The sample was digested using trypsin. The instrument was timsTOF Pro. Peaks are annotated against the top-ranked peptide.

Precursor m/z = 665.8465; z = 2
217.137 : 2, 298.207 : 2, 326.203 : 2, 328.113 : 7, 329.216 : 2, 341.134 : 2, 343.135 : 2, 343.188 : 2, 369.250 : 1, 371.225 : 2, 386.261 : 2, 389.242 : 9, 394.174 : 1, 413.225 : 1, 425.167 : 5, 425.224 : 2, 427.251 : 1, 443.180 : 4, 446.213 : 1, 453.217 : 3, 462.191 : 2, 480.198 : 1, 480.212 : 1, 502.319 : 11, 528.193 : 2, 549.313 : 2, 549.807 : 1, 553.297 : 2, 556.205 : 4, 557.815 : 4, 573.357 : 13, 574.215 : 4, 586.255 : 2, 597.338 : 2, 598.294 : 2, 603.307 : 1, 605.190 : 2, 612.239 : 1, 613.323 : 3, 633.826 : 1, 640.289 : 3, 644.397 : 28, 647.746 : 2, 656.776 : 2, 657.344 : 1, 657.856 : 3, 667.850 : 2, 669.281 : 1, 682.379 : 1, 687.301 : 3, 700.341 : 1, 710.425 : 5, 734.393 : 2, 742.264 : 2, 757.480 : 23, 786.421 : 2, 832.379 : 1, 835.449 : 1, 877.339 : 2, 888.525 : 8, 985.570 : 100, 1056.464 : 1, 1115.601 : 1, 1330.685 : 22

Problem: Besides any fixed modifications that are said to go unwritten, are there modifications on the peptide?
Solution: None.

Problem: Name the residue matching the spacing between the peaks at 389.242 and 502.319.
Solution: The separation is 113.077, consistent with leucine or isoleucine (L/I) at residue mass 113.084.

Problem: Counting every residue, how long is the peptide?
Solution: Number of residues: 12.

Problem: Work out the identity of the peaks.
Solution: [(985.57, "y_9"), (644.40, "y_6"), (757.48, "y_7"), (1330.69, "prec"), (573.36, "y_5"), (502.32, "y_4"), (389.24, "y_3"), (888.53, "y_8"), (328.11, "b_3-H2O"), (425.17, "b_4-H2O"), (556.21, "b_5-H2O"), (557.82, "y_10²⁺"), (574.22, "b_5"), (443.18, "b_4"), (687.30, "b_6"), (597.34, "PMLAAL internal"), (371.23, "y_3-H2O"), (369.25, "LAAL internal"), (669.28, "b_6-H2O"), (657.34, "prec-NH3²⁺")]

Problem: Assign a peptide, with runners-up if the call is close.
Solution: {"ESEPMLAALLEK": "99%"}

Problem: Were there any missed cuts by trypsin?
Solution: None present.

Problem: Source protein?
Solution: Uncharacterized protein (Amuc_1717, B2UMH9), residues 119 to 130.